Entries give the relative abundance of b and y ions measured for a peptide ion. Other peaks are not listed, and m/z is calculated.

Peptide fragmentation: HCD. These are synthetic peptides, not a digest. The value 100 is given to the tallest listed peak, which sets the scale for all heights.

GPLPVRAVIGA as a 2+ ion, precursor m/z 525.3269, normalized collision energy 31
147.076 = 19 = y2+,
155.081 = 55 = b2+,
260.160 = 7 = y3+,
268.166 = 12 = b3+,
346.216 = 2 = b7++,
391.748 = 10 = y8++,
395.750 = 9 = b8++,
586.367 = 2 = y6+,
620.388 = 2 = b6+,
685.436 = 4 = y7+,
691.425 = 2 = b7+,
782.488 = 100 = y8+,
790.493 = 21 = b8+,
895.572 = 12 = y9+,
903.577 = 14 = b9+,
960.599 = 2 = b10+

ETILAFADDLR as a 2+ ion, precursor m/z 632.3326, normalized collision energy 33
175.119 = 14 = y1+,
231.098 = 42 = b2+,
288.203 = 100 = y2+,
344.182 = 28 = b3+,
368.685 = 3 = y6++,
403.230 = 18 = y3+,
457.266 = 5 = b4+,
518.257 = 9 = y4+,
528.303 = 2 = b5+,
589.294 = 26 = y5+,
736.362 = 57 = y6+,
807.400 = 74 = y7+,
920.484 = 44 = y8+,
1033.568 = 10 = y9+

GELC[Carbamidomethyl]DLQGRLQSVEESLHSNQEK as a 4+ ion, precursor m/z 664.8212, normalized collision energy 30
147.113 = 17 = y1+,
187.071 = 39 = b2+,
300.155 = 15 = b3+,
371.678 = 11 = y6++,
460.186 = 4 = b4+,
515.243 = 3 = b9++,
518.257 = 4 = y4+,
536.257 = 7 = y9++,
575.213 = 3 = b5+,
600.778 = 5 = y10++,
605.289 = 17 = y5+,
614.310 = 33 = y16+++,
650.312 = 3 = y11++,
656.996 = 20 = y17+++,
693.828 = 6 = y12++,
694.691 = 27 = y18+++,
733.033 = 60 = y19+++,
742.348 = 23 = y6+,
786.377 = 100 = y20+++,
814.400 = 3 = y14++,
824.071 = 37 = y21+++,
920.961 = 7 = y16++,
942.464 = 8 = y8+,
984.990 = 4 = y17++,
1041.532 = 7 = y18++,
1071.506 = 7 = y9+,
1099.046 = 7 = y19++,
1200.549 = 7 = y10+

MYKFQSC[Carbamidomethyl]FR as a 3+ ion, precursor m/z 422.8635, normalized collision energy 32
175.119 = 15 = y1+,
212.107 = 2 = b3++,
295.111 = 1 = b2+,
322.187 = 13 = y2+,
482.218 = 16 = y3+,
486.740 = 24 = y7++,
568.271 = 7 = y8++,
569.250 = 40 = y4+,
697.309 = 38 = y5+,
844.377 = 100 = y6+,
972.472 = 3 = y7+

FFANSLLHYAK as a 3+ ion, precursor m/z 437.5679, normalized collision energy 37
147.113 = 57 = y1+,
218.150 = 40 = y2+,
259.640 = 7 = y4++,
295.144 = 22 = b2+,
316.182 = 7 = y5++,
366.181 = 3 = b3+,
372.724 = 4 = y6++,
381.213 = 100 = y3+,
416.240 = 9 = y7++,
508.780 = 3 = y9++,
518.272 = 88 = y4+,
631.356 = 49 = y5+,
744.440 = 15 = y6+,
831.472 = 24 = y7+,
945.515 = 9 = y8+,
1016.552 = 4 = y9+

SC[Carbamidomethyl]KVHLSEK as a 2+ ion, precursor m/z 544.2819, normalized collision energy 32
147.113 = 76 = y1+,
248.070 = 77 = b2+,
276.155 = 26 = y2+,
306.650 = 3 = b5++,
363.187 = 68 = y3+,
376.165 = 19 = b3+,
406.708 = 9 = b7++,
420.751 = 28 = y7++,
471.229 = 13 = b8++,
475.233 = 44 = b4+,
476.271 = 41 = y4+,
500.766 = 51 = y8++,
612.292 = 20 = b5+,
613.330 = 98 = y5+,
712.399 = 100 = y6+,
725.376 = 23 = b6+,
812.408 = 15 = b7+,
840.494 = 86 = y7+,
941.451 = 25 = b8+,
1000.524 = 3 = y8+